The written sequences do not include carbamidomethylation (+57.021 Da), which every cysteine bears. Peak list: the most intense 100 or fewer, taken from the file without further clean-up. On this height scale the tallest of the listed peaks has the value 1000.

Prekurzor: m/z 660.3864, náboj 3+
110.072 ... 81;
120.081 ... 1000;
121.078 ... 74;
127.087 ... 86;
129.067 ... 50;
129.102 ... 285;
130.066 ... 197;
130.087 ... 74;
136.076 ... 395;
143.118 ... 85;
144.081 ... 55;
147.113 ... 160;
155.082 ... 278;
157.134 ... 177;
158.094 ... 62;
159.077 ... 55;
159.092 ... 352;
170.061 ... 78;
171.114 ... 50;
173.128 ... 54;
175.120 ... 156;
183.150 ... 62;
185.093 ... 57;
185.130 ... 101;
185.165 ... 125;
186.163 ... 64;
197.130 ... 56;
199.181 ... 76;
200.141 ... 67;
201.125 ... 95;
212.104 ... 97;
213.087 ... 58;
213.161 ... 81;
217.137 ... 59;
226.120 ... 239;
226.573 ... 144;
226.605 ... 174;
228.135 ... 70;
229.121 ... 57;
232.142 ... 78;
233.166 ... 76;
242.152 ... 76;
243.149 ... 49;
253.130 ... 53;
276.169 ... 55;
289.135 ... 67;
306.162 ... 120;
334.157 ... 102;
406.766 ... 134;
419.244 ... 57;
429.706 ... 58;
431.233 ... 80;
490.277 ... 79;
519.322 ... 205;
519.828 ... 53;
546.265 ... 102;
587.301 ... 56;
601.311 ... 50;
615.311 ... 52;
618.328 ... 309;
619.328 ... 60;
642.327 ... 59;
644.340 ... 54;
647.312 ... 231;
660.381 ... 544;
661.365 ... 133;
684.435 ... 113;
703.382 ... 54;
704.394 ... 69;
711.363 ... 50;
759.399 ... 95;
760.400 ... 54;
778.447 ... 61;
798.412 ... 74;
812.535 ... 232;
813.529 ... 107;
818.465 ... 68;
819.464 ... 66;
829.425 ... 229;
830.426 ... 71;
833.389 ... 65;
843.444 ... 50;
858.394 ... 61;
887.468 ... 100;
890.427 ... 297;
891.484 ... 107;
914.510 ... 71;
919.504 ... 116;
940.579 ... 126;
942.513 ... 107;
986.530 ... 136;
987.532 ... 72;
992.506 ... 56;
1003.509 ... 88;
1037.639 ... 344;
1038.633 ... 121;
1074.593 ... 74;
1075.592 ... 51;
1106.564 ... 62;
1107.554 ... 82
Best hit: (+42.01)-SFNKVPNIPGAPALSALLK [probable]
Mass error: +6.2 ppm
Bonds covered: 6 of 18
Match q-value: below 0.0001
Measured neutral mass: 1978.137 Da
Order taken from the database: S1-V5, P6-N7, G10-A11, P12-L18
Peak identities:
mz,ion
120.081,imm. F
660.381,p+++
1037.639,y11
618.328,b5
129.102,y1-H2O
226.120,int. PGA
812.535,y8
829.425,b7
519.322,y11++
147.113,y1
406.766,y8++
940.579,y10
1038.633,y11 13C
942.513,b8
130.087,y1-NH3
830.426,b7 13C
914.510,a8
619.328,b5 13C
519.828,y11++ 13C
Probable co-eluting peptide: LAGIGGFSEFLGWTDQQR, 3+, precursor 661.33. Ions: y1 175.120, b2 185.130, b3 242.152, y4 546.265, y5 647.312, b8 703.382, y6 833.389

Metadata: Biological source: Arabidopsis thaliana. Experimental condition: strain: Col-0; genotype: wild type; treatment: 15N metabolic labelling. Digest: trypsin. The instrument in this experiment was Orbitrap Exploris 240; ions were fragmented by HCD.